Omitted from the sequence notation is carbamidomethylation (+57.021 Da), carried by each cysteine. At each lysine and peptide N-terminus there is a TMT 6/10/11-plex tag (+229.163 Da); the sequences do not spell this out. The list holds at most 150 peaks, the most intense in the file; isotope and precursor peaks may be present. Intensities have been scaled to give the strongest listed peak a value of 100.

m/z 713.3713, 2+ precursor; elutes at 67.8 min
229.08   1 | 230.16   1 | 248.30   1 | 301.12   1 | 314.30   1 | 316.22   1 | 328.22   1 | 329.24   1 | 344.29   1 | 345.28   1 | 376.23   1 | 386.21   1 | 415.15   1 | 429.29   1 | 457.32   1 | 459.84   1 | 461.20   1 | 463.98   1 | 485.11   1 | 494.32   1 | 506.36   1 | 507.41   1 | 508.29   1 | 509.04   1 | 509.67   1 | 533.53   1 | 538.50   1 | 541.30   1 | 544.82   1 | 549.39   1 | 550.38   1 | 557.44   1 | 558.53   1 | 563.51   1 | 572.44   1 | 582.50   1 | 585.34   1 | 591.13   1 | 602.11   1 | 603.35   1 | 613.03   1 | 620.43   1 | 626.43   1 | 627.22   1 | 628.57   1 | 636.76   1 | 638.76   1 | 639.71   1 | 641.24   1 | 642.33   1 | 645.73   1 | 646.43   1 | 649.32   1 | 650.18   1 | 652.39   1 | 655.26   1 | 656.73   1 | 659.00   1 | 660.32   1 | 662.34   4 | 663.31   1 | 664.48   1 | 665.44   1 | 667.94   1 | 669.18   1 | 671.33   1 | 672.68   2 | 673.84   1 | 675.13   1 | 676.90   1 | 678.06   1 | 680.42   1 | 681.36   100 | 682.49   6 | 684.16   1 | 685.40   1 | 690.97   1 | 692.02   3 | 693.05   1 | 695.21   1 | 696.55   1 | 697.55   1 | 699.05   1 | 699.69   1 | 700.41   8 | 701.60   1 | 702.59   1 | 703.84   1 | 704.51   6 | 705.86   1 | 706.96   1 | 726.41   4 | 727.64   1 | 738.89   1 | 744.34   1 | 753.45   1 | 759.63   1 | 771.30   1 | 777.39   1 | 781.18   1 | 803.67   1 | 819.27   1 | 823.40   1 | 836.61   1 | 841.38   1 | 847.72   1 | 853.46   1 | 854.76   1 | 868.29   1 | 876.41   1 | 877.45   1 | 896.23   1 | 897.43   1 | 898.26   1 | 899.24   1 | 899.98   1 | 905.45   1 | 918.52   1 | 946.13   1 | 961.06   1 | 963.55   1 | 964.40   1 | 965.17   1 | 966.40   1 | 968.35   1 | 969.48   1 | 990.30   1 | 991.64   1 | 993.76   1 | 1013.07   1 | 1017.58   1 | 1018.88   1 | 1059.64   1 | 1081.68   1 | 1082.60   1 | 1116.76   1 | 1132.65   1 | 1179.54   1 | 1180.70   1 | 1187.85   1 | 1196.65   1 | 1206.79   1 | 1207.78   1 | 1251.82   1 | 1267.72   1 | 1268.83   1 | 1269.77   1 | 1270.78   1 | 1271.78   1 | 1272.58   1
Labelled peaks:
y6 726.41
b4 700.41
precursor-H2O 2+ 704.51
b4 isotope 701.60
Best match: NLQDAM[Oxidation]YVAR [low, 60%]
Observed mass: 1424.728 Da

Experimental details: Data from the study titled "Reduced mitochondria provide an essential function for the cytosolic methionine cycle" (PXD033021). Organism(s): Paratrimastix pyriformis. The peptides result from digestion with trypsin. Fragment spectra were generated by CID and measured on Orbitrap Fusion. Fragment tolerance: 0.5 m/z.